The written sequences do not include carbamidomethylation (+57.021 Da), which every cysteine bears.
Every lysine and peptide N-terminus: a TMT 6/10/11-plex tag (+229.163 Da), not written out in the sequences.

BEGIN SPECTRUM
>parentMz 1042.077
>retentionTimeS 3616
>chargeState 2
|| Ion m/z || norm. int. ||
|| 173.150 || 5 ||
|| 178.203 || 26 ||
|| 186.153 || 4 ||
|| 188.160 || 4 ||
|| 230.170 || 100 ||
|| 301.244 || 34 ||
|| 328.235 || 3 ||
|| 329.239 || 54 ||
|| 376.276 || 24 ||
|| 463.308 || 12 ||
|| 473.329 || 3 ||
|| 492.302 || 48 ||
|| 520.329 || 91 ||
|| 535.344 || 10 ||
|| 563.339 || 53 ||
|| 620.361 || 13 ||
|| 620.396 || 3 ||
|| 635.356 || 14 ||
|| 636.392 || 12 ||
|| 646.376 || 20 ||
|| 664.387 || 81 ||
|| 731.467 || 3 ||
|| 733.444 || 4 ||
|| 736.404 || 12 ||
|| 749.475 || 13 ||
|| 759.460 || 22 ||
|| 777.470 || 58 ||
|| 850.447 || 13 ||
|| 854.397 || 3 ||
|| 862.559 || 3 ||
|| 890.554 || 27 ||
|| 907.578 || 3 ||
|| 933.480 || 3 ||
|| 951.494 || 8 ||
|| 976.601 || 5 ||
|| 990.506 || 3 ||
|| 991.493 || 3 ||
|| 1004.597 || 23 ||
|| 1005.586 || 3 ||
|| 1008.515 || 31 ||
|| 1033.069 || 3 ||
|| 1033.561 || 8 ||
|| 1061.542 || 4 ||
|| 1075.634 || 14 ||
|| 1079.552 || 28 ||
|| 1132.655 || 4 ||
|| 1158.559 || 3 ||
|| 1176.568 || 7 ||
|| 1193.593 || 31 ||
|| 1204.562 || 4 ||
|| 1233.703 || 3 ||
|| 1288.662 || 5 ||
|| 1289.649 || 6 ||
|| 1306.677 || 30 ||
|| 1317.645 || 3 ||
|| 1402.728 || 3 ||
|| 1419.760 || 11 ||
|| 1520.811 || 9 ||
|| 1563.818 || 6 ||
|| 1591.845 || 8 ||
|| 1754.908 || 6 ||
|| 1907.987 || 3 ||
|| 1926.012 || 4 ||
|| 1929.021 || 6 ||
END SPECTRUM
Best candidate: VYATILNAGTNTDGSK
Probability correct: 99%
Calculated monoisotopic mass: 2082.1363 Da; Protein: Fatty acid synthase (Fasn, P19096); Residues: 242-257; Residues the ladder does not order: none
Peak assignments: 230.17 [cleaved tag] | 301.24 [a1] | 329.24 [b1] | 376.28 [y1] | 463.31 [y2] | 492.30 [b2] | 520.33 [y3] | 535.34 [a3] | 563.34 [b3] | 635.36 [y4] | 636.39 [a4] | 646.38 [b4-H2O] | 664.39 [b4] | 736.40 [y5] | 749.48 [a5] | 759.46 [b5-H2O] | 777.47 [b5] | 850.45 [y6] | 862.56 [a6] | 890.55 [b6] | 933.48 [y7-H2O] | 951.49 [y7] | 976.60 [a7] | 990.51 [y8-H2O] | 991.49 [y8-NH3] | 1004.60 [b7] | 1008.52 [y8] | 1033.07 [parent-H2O++] | 1033.56 [parent-NH3++] | 1061.54 [y9-H2O] | 1075.63 [b8] | 1079.55 [y9] | 1132.66 [b9] | 1176.57 [y10-NH3] | 1193.59 [y10] | 1233.70 [b10] | 1288.66 [y11-H2O] | 1289.65 [y11-NH3] | 1306.68 [y11] | 1402.73 [y12-NH3] | 1419.76 [y12] | 1520.81 [y13] | 1563.82 [b13] | 1591.85 [y14] | 1754.91 [y15]

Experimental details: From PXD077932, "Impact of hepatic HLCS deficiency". Material from Mus musculus was analysed. Protein digestion was performed with trypsin. The instrument was Orbitrap Fusion Lumos, and the fragmentation method was HCD.